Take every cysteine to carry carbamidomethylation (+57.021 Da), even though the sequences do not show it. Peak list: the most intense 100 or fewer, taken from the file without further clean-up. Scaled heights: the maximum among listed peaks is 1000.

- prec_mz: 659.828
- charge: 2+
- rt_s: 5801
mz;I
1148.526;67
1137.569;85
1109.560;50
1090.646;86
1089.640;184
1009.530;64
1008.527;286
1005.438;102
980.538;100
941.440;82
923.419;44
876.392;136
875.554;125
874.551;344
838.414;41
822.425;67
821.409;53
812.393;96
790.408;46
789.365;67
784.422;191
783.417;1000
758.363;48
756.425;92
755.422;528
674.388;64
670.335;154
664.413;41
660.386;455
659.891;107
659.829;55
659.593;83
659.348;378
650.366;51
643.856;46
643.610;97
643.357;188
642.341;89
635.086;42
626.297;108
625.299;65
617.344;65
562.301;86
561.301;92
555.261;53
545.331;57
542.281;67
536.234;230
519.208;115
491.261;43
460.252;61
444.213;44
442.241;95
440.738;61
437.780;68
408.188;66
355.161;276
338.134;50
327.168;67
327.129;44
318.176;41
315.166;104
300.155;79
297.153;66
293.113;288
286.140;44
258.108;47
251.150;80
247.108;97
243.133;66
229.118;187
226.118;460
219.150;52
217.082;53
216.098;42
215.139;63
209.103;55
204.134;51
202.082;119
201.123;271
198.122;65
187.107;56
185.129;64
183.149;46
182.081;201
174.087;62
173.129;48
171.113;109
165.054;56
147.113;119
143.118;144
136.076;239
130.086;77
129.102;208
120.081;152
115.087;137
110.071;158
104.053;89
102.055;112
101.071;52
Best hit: AVDRPMLPQEY, probability 0.99
Molecular formula: C58H91N15O18S; Calculated monoisotopic mass: 1317.6387 Da; Intensity explained: 39%; Backbone bonds with an ion: 8 of 10; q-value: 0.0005; Residues whose order the peaks leave open: A1-V2, P5-M6
Ion assignments: 182.081: y1, 536.234: y4, 171.113: b2, 286.140: b3, 442.241: b4, 670.335: b6, 783.417: b7, 440.738: b8++, 1008.527: b9, 1137.569: b10, 293.113: y2-H2O, 519.208: y4-NH3, 143.118: a2, 642.341: a6, 755.422: a7, 980.538: a9, 659.829: prec++, 355.161: int PQE, 101.071: Q immonium, 102.055: E immonium, 104.053: M immonium, 136.076: Y immonium, 756.425: a7 M+1, 784.422: b7 M+1, 1009.530: b9 M+1

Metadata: The sample was obtained from Homo sapiens. Sample conditions: material: brain; extract: sarkosyl-insoluble fraction; method: label-free LC-MS/MS, Q Exactive Plus. Protein digestion was performed with trypsin. Spectra were acquired by HCD fragmentation.